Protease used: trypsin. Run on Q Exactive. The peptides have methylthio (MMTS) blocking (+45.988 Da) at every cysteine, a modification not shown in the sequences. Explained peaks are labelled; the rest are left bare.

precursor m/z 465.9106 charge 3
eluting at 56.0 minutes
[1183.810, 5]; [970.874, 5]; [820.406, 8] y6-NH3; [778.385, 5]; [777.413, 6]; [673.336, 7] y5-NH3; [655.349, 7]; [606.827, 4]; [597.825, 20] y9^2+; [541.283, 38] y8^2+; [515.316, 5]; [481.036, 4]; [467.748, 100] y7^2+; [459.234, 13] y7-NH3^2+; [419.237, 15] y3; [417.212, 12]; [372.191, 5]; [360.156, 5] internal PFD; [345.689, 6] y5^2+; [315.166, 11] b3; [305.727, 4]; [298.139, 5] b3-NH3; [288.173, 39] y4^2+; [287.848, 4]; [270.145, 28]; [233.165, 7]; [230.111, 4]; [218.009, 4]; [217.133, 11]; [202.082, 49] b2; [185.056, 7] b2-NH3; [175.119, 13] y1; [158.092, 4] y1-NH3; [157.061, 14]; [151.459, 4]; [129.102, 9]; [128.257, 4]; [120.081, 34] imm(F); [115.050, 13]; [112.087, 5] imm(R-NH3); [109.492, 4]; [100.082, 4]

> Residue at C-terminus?
The residue is arginine (R).

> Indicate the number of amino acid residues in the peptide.
11 residues in total.

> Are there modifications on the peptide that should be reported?
No modifications to list.

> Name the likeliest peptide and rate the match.
SNLFPFDRPFR
P(correct): 99%

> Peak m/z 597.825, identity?
You are looking at y9^2+ at m/z 597.825, which corresponds to the last 9 residues (LFPFDRPFR), charge 2+.